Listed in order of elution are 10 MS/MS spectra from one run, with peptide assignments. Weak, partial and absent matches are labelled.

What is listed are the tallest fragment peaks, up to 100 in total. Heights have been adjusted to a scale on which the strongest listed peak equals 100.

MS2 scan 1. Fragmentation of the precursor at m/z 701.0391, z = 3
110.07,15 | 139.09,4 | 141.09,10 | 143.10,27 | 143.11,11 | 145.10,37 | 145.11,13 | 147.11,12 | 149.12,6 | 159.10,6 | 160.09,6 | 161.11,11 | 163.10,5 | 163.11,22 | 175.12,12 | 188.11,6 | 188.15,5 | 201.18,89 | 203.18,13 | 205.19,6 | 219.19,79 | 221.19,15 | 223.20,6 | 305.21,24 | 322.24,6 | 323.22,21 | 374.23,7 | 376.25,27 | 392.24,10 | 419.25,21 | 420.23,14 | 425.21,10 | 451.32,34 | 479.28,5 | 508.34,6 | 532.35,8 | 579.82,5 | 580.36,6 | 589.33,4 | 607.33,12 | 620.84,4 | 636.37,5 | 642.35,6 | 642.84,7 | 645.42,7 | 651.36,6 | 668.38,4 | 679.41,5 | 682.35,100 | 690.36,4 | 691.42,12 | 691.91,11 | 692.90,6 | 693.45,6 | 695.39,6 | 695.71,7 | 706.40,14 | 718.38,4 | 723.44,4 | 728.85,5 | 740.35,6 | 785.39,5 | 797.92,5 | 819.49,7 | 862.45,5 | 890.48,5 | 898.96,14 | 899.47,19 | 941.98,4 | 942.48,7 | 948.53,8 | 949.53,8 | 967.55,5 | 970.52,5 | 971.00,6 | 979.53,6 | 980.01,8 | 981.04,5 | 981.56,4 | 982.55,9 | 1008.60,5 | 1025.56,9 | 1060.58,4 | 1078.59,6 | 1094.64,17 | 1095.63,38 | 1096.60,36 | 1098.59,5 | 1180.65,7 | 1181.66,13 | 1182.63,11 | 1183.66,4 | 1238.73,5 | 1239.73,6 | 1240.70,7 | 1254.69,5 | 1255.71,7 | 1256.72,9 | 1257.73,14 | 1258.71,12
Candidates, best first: none found

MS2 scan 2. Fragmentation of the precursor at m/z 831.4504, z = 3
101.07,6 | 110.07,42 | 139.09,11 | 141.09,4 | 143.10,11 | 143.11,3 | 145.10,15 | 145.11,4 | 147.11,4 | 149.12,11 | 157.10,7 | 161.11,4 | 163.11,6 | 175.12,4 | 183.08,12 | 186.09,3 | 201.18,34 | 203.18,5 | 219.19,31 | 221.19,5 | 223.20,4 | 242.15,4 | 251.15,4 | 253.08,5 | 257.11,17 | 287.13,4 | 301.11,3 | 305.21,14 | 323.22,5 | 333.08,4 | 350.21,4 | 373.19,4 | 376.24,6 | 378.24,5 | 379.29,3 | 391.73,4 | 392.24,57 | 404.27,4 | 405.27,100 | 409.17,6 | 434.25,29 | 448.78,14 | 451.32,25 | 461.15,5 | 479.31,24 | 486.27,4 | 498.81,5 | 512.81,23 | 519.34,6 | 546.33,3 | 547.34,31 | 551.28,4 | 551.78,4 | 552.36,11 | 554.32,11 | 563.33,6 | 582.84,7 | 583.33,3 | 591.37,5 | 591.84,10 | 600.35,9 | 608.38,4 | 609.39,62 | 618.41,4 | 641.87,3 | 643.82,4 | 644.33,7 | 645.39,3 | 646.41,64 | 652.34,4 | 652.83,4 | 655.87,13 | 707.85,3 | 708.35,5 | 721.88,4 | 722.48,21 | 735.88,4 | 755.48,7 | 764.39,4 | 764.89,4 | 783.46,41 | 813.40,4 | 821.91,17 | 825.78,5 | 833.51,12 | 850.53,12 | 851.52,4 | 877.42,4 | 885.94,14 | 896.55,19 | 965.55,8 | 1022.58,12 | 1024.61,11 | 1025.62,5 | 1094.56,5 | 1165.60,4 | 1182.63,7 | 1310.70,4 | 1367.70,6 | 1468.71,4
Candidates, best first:
1. [iTRAQ8plex]-EIVHIQTGQC[Carbamidomethyl]GN[Deamidated]QIGTK[iTRAQ8plex], 0.98
Modifications: an iTRAQ 8-plex tag on the N-terminus, carbamidomethylation on C10, deamidation on N12 and an iTRAQ 8-plex tag on K17
Formula: C92[13C]14H178N30[15N]2O34S
Calculated monoisotopic mass: 2491.3314 Da
Backbone bonds with an ion: 16 of 16
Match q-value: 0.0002
Annotation: 101.07 -> immonium Q, 110.07 -> immonium H, 186.09 -> internal GQ, 242.15 -> internal IQ, 287.13 -> internal QTG, 301.11 -> internal GN[Deamidated]Q, 305.21 -> cleaved tag, 333.08 -> internal C[Carbamidomethyl]GN[Deamidated], 392.24 -> b4^2, 434.25 -> b1, 448.78 -> b5^2, 451.32 -> y1, 461.15 -> internal QC[Carbamidomethyl]GN[Deamidated], 512.81 -> b6^2, 519.34 -> a2, 547.34 -> b2, 552.36 -> y2, 554.32 -> b7-18^2, 563.33 -> b7^2, 582.84 -> b8-18^2, 583.33 -> b8-17^2, 591.37 -> y3-18, 591.84 -> b8^2, 609.39 -> y3, 618.41 -> a3, 646.41 -> b3, 655.87 -> b9^2, 722.48 -> y4, 735.88 -> b10^2, 764.39 -> b11^2, 764.89 -> b11^2 13C, 783.46 -> b4, 813.40 -> b12-17^2, 821.91 -> b12^2, 825.78 -> parent-17^3, 833.51 -> y5-17, 850.53 -> y5, 877.42 -> b13-17^2, 885.94 -> b13^2, 896.55 -> b5, 965.55 -> y6, 1022.58 -> y7, 1024.61 -> b6, 1165.60 -> y8-17, 1367.70 -> y10

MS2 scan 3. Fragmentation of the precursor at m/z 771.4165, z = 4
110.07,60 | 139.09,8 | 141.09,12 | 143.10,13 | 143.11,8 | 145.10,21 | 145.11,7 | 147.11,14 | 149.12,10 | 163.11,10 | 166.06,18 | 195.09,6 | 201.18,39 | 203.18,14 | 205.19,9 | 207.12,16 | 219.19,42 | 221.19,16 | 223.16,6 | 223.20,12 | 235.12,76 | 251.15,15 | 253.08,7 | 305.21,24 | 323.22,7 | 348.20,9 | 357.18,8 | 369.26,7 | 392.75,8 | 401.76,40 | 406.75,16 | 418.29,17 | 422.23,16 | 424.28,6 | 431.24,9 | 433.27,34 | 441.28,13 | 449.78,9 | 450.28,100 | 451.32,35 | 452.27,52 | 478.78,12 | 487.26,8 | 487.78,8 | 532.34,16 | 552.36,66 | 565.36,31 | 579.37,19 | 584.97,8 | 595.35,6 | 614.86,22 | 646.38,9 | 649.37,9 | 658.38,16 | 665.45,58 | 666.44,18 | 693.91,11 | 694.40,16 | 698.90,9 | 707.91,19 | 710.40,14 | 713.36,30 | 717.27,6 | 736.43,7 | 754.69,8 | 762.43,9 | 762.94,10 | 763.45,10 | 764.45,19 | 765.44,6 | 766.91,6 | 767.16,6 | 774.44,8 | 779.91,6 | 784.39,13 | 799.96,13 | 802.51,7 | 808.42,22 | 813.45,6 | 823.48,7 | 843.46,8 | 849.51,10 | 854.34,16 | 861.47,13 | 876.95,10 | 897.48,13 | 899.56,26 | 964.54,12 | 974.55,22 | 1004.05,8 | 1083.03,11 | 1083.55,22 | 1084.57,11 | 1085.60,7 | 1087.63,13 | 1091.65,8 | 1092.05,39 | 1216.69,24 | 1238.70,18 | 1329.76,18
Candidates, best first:
1. [iTRAQ8plex]-QVNQSLLELHGTASGNNDPHLTK[iTRAQ8plex] selected as M+1, 0.99
Modifications: an iTRAQ 8-plex tag on the N-terminus and an iTRAQ 8-plex tag on K23
Formula: C118[13C]14H217N39[15N]2O43
Calculated monoisotopic mass: 3080.6464 Da
Backbone bonds with an ion: 16 of 22
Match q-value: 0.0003
Annotation: 110.07 -> immonium H, 195.09 -> internal HG, 207.12 -> internal PH-28, 223.16 -> internal LH-28, 235.12 -> internal PH, 251.15 -> internal LH, 348.20 -> internal PHL, 392.75 -> y4-18^2, 401.76 -> y4^2, 433.27 -> b1, 441.28 -> y5-18^2, 450.28 -> y5^2, 451.32 -> y1, 532.34 -> b2, 552.36 -> y2, 584.97 -> y14^3, 646.38 -> b3, 665.45 -> y3, 762.43 -> b11^2, 762.94 -> b11^2 13C, 766.91 -> parent-17^4, 774.44 -> b4, 779.91 -> y12^2, 802.51 -> y4, 808.42 -> y13^2, 843.46 -> b5-18, 861.47 -> b5, 876.95 -> y14^2, 899.56 -> y5, 974.55 -> b6, 1083.55 -> b18-17^2, 1087.63 -> b7, 1092.05 -> b18^2, 1216.69 -> b8, 1329.76 -> b9

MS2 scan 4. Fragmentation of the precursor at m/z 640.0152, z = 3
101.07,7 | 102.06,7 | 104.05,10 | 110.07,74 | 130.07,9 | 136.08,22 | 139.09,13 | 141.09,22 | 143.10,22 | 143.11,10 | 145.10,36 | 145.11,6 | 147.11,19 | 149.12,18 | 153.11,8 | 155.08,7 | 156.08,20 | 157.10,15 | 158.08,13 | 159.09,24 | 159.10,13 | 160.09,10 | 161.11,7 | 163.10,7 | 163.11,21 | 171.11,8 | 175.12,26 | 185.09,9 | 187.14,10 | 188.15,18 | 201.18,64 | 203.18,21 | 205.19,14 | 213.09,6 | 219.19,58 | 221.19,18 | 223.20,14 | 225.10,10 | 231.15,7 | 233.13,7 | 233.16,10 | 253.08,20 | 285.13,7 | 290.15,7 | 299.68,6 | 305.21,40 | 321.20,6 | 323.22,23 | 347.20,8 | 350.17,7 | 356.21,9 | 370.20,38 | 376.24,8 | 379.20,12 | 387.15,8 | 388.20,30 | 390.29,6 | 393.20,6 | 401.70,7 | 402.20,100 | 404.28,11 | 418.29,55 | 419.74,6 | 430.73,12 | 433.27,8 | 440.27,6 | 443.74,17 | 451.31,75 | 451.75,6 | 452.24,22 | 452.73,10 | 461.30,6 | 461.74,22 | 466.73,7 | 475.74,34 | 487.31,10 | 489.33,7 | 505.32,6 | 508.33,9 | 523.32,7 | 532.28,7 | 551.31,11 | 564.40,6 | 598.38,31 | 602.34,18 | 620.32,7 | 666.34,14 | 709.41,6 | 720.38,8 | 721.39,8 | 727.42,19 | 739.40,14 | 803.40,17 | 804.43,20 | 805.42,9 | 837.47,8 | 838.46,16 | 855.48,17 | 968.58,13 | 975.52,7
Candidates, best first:
1. [iTRAQ8plex]-M[Oxidation]VN[Deamidated]HFIQEFK[iTRAQ8plex], 0.99
Modifications: an iTRAQ 8-plex tag on the N-terminus, oxidation on M1, deamidation on N3 and an iTRAQ 8-plex tag on K10
Formula: C74[13C]14H136N20[15N]2O23S
Calculated monoisotopic mass: 1917.0280 Da
Backbone bonds with an ion: 9 of 9
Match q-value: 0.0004
Annotation: 101.07 -> immonium Q, 102.06 -> immonium E, 104.05 -> immonium M, 110.07 -> immonium H, 393.20 -> b4-18^2, 402.20 -> b4^2, 419.74 -> y4-17^2, 451.31 -> y1, 452.24 -> b1, 466.73 -> b5-18^2, 475.74 -> b5^2, 523.32 -> a2, 532.28 -> b6^2, 551.31 -> b2, 598.38 -> y2, 602.34 -> b3-64, 666.34 -> b3, 709.41 -> y3-18, 727.42 -> y3, 739.40 -> b4-64, 803.40 -> b4, 837.47 -> y4-18, 838.46 -> y4-17, 855.48 -> y4, 968.58 -> y5

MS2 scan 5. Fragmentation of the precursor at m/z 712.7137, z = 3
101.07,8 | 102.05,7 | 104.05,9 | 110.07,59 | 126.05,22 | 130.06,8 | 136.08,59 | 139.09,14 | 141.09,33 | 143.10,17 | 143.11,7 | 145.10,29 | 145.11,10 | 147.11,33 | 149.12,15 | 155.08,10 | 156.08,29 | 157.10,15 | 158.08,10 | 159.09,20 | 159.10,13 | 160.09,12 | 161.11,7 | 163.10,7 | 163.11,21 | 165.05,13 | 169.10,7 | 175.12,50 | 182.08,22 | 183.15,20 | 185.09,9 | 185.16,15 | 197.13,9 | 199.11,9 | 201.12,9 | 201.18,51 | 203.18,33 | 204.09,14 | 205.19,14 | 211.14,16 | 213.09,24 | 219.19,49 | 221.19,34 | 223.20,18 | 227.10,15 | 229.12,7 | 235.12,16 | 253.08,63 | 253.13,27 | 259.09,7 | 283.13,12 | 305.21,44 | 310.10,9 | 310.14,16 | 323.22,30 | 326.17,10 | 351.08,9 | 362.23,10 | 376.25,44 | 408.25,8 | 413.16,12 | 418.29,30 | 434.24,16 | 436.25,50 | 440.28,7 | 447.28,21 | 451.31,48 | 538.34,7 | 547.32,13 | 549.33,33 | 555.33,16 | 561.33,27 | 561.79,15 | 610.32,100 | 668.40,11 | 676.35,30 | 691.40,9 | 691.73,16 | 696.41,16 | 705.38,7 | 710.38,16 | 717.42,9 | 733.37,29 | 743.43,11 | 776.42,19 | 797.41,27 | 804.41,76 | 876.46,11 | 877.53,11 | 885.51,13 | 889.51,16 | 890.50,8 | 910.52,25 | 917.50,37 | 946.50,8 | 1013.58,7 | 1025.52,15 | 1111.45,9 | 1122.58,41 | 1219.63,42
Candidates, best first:
1. [iTRAQ8plex]-AANN[Deamidated]GALPPDLSYITSAR, 0.98
Modifications: an iTRAQ 8-plex tag on the N-terminus and deamidation on N4
Formula: C86[13C]7H150N25[15N]O31
Calculated monoisotopic mass: 2135.1166 Da
Backbone bonds with an ion: 14 of 17
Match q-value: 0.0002
Protein: Cytochrome c1, heme protein, mitochondrial (C7M84_004636, A0A3R7QSN8)
Annotation: 136.08 -> immonium Y, 175.12 -> y1, 310.14 -> internal PPD, 326.17 -> internal PDL, 376.25 -> b1, 434.24 -> y4, 447.28 -> b2, 547.32 -> y5, 561.33 -> b3, 561.79 -> y10^2, 610.32 -> y11^2, 676.35 -> b4, 710.38 -> y6, 733.37 -> b5, 776.42 -> a6, 797.41 -> y7, 804.41 -> b6, 889.51 -> a7, 917.50 -> b7, 1025.52 -> y9, 1122.58 -> y10, 1219.63 -> y11

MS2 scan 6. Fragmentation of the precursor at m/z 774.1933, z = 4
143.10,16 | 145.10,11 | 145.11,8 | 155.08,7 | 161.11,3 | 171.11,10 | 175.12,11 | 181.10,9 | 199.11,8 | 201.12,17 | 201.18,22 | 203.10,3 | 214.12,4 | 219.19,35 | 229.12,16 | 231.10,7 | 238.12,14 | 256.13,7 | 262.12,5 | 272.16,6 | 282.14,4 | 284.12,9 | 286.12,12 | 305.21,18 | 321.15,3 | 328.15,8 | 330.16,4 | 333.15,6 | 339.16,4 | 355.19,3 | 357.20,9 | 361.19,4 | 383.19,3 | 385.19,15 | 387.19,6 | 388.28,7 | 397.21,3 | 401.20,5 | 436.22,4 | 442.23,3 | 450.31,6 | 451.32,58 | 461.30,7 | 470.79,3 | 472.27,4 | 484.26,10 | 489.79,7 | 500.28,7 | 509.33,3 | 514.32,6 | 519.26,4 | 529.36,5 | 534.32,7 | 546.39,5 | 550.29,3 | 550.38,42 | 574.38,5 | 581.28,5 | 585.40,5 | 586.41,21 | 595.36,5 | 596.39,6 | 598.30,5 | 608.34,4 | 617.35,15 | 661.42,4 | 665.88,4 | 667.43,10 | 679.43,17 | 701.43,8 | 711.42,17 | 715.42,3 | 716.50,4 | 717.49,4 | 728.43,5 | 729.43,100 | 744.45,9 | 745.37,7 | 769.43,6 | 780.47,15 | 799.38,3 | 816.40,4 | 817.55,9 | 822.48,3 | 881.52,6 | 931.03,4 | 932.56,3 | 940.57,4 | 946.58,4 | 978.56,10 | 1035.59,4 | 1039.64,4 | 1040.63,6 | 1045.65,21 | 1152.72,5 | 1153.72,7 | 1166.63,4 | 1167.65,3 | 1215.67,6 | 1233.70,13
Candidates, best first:
1. VETGILK[iTRAQ8plex]PGMVVNFAPTGPTTEVK[iTRAQ8plex], 0.99
Modifications: an iTRAQ 8-plex tag on K7 and an iTRAQ 8-plex tag on K24
Formula: C126[13C]14H233N33[15N]2O40S
Calculated monoisotopic mass: 3092.7405 Da
Backbone bonds with an ion: 15 of 23
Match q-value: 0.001
Protein: Elongation factor 1-alpha (EF1A, E3T0W9)
Annotation: 201.12 -> a2, 229.12 -> b2, 238.12 -> internal PTG-18, 256.13 -> internal PTG, 272.16 -> internal TGI, 286.12 -> internal PGM, 305.21 -> cleaved tag, 330.16 -> b3, 333.15 -> internal NFA, 361.19 -> internal VNF, 385.19 -> internal PGMV, 387.19 -> b4, 401.20 -> internal ETGI, 451.32 -> y1, 472.27 -> a5, 484.26 -> internal PGMVV, 489.79 -> y6^2, 500.28 -> b5, 514.32 -> b7-18^2, 550.38 -> y2, 598.30 -> internal PGMVVN, 608.34 -> y9-18^2, 617.35 -> y9^2, 661.42 -> y3-18, 665.88 -> b10^2, 679.43 -> y3, 715.42 -> b11^2, 780.47 -> y4, 881.52 -> y5, 931.03 -> b15^2, 978.56 -> y6, 1035.59 -> y7, 1045.65 -> b7, 1215.67 -> y9-18, 1233.70 -> y9

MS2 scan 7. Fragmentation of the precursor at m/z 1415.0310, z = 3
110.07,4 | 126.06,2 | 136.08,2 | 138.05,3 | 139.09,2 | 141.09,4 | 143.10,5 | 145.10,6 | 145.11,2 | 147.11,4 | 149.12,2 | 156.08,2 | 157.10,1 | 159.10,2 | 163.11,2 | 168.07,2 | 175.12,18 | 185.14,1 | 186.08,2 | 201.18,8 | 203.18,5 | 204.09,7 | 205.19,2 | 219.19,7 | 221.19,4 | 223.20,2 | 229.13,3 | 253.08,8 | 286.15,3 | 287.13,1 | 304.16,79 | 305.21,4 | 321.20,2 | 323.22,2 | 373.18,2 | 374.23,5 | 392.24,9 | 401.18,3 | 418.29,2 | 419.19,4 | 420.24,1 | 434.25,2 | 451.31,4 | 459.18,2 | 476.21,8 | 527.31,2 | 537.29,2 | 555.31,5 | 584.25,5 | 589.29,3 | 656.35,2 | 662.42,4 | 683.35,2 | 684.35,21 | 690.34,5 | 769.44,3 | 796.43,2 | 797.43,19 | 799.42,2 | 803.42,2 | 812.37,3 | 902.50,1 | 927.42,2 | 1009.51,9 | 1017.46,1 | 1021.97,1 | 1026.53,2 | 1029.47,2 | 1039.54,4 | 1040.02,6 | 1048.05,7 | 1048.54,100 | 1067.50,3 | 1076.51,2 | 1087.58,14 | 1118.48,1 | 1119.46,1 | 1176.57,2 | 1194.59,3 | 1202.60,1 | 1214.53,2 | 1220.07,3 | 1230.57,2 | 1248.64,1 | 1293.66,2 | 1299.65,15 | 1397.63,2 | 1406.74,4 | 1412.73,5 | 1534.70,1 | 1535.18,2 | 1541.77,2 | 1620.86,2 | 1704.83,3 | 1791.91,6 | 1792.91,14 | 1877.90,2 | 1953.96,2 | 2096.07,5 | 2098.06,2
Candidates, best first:
1. [iTRAQ8plex]-EK[iTRAQ8plex]LC[Carbamidomethyl]YIALDFESEMNSYELPDGQVITIGN[Deamidated]ER, 0.99
Modifications: an iTRAQ 8-plex tag on the N-terminus, an iTRAQ 8-plex tag on K2, carbamidomethylation on C4 and deamidation on N29
Formula: C172[13C]14H292N44[15N]2O62S2
Calculated monoisotopic mass: 4242.0962 Da
Backbone bonds with an ion: 17 of 30
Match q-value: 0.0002
Protein: Actin T2 (C7M84_015868, A0A423SPF0)
Annotation: 136.08 -> immonium Y, 175.12 -> y1, 286.15 -> y2-18, 287.13 -> y2-17, 304.16 -> y2, 401.18 -> y3-18, 419.19 -> y3, 434.25 -> b1, 459.18 -> y4-17, 476.21 -> y4, 589.29 -> y5, 690.34 -> y6, 803.42 -> y7, 902.50 -> y8, 1039.54 -> b12^2, 1087.58 -> y10, 1202.60 -> y11, 1299.65 -> y12, 1412.73 -> y13, 1541.77 -> y14, 1704.83 -> y15, 1791.91 -> y16

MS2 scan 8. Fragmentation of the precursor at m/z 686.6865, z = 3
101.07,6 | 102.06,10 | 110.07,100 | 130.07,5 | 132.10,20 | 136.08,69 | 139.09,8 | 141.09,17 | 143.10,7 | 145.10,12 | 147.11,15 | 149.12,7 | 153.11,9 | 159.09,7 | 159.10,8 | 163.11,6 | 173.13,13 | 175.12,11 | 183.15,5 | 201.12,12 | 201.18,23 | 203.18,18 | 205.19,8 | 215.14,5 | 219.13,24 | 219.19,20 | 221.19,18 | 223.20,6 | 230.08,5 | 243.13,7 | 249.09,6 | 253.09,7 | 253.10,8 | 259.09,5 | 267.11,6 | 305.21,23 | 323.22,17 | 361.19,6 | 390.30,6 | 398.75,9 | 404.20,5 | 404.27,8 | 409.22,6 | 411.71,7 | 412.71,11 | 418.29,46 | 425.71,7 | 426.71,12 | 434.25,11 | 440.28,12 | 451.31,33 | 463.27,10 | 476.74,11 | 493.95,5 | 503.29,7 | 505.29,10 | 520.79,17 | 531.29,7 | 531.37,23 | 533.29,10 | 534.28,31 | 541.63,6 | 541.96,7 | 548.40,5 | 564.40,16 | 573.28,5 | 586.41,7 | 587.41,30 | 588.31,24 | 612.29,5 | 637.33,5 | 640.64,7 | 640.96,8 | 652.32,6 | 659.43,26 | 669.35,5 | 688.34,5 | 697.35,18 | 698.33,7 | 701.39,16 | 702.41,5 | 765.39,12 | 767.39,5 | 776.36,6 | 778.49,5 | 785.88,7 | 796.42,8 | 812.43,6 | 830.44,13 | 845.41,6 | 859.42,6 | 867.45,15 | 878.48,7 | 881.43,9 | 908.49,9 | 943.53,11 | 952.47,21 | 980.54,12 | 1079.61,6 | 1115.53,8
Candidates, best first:
1. [iTRAQ8plex]-EAFN[Deamidated]NAYLELGGLGER, 0.80
2. [iTRAQ8plex]-EAFNN[Deamidated]AYLELGGLGER, 0.15
Annotation, assuming the first: 102.06 -> immonium E, 136.08 -> immonium Y, 175.12 -> y1, 361.19 -> y3, 434.25 -> b1, 505.29 -> b2, 531.29 -> y5, 588.31 -> y6, 637.33 -> y12-18^2, 701.39 -> y7, 767.39 -> b4, 812.43 -> y8-18, 830.44 -> y8, 881.43 -> b5, 943.53 -> y9, 952.47 -> b6, 1115.53 -> b7

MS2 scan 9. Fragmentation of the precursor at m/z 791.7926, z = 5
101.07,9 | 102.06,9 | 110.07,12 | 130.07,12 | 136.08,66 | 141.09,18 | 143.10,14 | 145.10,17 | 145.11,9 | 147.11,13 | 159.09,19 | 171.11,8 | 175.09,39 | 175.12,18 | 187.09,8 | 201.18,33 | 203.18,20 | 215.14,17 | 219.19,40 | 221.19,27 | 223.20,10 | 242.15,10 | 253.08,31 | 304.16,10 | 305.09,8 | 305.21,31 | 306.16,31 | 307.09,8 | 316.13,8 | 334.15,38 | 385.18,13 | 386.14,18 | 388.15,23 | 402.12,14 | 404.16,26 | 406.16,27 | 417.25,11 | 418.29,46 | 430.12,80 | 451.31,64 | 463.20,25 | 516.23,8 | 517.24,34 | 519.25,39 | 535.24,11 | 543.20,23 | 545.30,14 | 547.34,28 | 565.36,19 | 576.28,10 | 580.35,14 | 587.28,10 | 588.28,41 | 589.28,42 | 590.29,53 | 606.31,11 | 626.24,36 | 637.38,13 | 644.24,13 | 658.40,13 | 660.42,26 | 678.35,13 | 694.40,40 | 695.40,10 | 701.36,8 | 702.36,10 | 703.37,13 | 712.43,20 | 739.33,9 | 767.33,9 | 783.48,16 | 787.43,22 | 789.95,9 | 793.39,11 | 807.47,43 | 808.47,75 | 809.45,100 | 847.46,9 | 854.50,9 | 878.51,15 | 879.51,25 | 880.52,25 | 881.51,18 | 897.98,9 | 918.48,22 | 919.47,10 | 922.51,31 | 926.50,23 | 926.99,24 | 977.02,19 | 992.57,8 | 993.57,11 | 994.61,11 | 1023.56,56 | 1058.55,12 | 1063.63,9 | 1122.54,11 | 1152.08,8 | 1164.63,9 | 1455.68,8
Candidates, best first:
1. FWEIISDEHGIQPTGEYTGTDK[iTRAQ8plex]DLMELQLER, 0.99
Modifications: an iTRAQ 8-plex tag on K22
Formula: C168[13C]7H268N43[15N]O58S
Calculated monoisotopic mass: 3953.9300 Da
Backbone bonds with an ion: 17 of 30
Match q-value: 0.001
Annotation: 101.07 -> immonium Q, 102.06 -> immonium E, 110.07 -> immonium H, 136.08 -> immonium Y, 159.09 -> immonium W, 175.12 -> y1, 304.16 -> y2, 306.16 -> a2, 334.15 -> b2, 417.25 -> y3, 463.20 -> b3, 545.30 -> y4, 576.28 -> b4, 658.40 -> y5, 787.43 -> y6, 789.95 -> y10^2, 847.46 -> y11^2, 897.98 -> y12^2, 918.48 -> y7, 926.50 -> y13^2, 977.02 -> y14^2, 1058.55 -> y15^2, 1455.68 -> b12

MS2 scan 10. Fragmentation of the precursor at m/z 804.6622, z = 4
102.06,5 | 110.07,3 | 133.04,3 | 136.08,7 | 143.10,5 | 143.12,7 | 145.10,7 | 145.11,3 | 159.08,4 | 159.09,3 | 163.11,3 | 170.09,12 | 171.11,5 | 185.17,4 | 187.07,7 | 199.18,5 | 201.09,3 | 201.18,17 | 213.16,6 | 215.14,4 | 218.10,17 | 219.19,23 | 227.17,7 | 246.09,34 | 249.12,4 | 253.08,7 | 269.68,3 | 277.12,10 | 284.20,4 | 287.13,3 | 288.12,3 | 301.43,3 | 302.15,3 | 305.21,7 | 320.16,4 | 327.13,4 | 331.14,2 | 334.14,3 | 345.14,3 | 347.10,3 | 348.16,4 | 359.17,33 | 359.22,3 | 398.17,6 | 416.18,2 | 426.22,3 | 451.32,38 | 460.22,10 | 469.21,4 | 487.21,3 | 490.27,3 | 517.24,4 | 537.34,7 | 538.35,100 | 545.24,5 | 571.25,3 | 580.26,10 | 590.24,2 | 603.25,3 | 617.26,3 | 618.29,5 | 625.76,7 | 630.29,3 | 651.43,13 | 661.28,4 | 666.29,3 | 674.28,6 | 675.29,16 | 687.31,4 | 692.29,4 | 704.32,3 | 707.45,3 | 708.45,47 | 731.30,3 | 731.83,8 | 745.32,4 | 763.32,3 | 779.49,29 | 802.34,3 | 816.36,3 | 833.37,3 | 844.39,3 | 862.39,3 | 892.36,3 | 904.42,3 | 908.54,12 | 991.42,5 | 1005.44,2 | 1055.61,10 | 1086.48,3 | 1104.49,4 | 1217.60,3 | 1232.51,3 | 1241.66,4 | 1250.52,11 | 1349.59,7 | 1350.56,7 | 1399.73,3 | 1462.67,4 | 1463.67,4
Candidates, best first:
1. NMITGTSQADC[Carbamidomethyl]AVLIVAAGTGEFEAGISK[iTRAQ8plex], 0.99
Modifications: carbamidomethylation on C11 and an iTRAQ 8-plex tag on K29
Formula: C130[13C]7H227N36[15N]O47S2
Calculated monoisotopic mass: 3214.6157 Da
Backbone bonds with an ion: 18 of 28
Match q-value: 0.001
Annotation: 102.06 -> immonium E, 133.04 -> immonium C(cam), 159.08 -> internal TG, 171.11 -> internal AV, 185.17 -> internal VL-28, 187.07 -> internal AD, 199.18 -> internal LI-28, 201.09 -> internal EA, 213.16 -> internal VL, 215.14 -> internal IT, 218.10 -> a2, 227.17 -> internal LI, 246.09 -> b2, 249.12 -> internal EF-28, 269.68 -> y2^2, 277.12 -> internal EF, 284.20 -> internal AVL, 287.13 -> internal SQA, 288.12 -> internal TGE, 305.21 -> cleaved tag, 331.14 -> internal C[Carbamidomethyl]AV, 345.14 -> internal GTGE, 347.10 -> internal ADC[Carbamidomethyl], 348.16 -> internal FEA, 359.17 -> b3, 451.32 -> y1, 460.22 -> b4, 517.24 -> b5, 538.35 -> y2, 618.29 -> b6, 651.43 -> y3, 687.31 -> b7-18, 708.45 -> y4, 779.49 -> y5, 816.36 -> b8-17, 904.42 -> b9, 908.54 -> y6, 1055.61 -> y7, 1232.51 -> b12-18, 1241.66 -> y9, 1250.52 -> b12, 1349.59 -> b13, 1399.73 -> y11, 1462.67 -> b14, 1463.67 -> b14 13C

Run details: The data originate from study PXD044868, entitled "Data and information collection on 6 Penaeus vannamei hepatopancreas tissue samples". The sample derives from Penaeus vannamei. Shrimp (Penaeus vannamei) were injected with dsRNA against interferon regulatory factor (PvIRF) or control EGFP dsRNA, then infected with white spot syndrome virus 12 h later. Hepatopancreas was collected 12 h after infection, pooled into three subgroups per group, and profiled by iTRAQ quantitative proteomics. Sample details: material: hepatopancreas; treatment: white spot syndrome virus infection; time: 12 h post infection. Peptides were generated by digestion with trypsin. Acquisition instrument: Q Exactive HF.